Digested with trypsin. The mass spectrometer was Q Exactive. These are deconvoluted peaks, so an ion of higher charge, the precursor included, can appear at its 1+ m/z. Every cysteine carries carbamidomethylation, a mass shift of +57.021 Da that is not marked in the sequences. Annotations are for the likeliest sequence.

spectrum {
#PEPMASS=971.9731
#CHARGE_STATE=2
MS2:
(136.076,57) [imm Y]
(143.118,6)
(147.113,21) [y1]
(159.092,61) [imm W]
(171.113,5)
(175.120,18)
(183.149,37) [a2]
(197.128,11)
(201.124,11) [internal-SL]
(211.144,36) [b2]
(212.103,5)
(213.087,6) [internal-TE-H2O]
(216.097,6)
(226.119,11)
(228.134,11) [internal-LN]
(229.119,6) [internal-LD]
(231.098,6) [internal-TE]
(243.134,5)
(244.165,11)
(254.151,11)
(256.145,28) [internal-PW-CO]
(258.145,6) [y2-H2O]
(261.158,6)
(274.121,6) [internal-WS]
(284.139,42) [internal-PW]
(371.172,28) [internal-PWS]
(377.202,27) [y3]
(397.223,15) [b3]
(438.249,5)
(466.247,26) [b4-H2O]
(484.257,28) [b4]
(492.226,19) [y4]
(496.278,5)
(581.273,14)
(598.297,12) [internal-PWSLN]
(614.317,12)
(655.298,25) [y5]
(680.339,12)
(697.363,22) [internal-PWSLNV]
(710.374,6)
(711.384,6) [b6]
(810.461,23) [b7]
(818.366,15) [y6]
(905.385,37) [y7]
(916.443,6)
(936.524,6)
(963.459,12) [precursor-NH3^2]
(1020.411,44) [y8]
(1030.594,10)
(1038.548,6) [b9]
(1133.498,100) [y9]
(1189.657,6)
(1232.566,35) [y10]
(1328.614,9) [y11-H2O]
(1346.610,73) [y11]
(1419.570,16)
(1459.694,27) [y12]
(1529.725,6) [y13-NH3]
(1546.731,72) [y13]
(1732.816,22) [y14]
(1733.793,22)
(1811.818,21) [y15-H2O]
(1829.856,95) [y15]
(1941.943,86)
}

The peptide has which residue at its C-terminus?
Lysine [K].

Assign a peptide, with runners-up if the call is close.
1. IPWSLNVLDSYYDTEK (99%)

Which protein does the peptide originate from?
Glycoside hydrolase family 5 domain-containing protein (NEMVEDRAFT_v1g247291, A7STC8), residues 308 to 323.

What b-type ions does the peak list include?
b2, b3, b4, b6, b7 and b9.

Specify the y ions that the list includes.
y1, y3, y4, y5, y6, y7, y8, y9, y10, y11, y12, y13, y14 and y15.

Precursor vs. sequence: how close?
The error is -2.2 ppm relative to the theoretical m/z of 971.9753.